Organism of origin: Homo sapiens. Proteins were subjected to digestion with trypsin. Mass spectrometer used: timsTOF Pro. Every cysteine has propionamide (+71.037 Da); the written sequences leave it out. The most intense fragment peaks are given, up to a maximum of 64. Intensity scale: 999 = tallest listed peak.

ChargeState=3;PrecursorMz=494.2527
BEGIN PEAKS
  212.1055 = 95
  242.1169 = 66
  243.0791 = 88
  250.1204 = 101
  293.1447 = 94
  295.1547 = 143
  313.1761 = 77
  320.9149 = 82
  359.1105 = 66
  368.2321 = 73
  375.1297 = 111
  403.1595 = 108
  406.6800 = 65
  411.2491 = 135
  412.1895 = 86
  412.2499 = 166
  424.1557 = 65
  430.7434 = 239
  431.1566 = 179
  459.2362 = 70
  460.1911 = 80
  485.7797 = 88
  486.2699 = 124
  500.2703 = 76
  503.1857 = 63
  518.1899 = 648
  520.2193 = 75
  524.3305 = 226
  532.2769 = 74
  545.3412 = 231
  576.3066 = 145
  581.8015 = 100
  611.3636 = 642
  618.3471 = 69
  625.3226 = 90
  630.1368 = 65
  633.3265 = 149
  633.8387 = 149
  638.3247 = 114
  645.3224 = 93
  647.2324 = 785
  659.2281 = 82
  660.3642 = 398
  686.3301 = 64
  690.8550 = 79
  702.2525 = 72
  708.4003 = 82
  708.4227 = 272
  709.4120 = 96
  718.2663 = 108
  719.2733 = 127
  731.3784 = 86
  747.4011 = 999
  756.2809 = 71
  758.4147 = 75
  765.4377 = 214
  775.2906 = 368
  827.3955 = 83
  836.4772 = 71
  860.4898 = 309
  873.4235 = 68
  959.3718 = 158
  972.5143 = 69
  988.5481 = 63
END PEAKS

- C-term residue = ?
  Residue: lysine (K).

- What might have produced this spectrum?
  1. TNNYQLSDELRK (confident, 99%)

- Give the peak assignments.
  y7^2+	430.74
y8-NH3^2+	486.27
NNYQ internal	520.22
y4	545.34
y9^2+	576.31
y10^2+	633.33
y5	660.36
y6	747.40
y7	860.49
y8	988.55

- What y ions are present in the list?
  y4, y5, y6, y7, y8, y9 and y10.

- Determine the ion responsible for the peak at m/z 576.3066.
  The annotation at m/z 576.3066 is y9^2+, which stands for the last 9 residues (YQLSDELRK), charge 2+.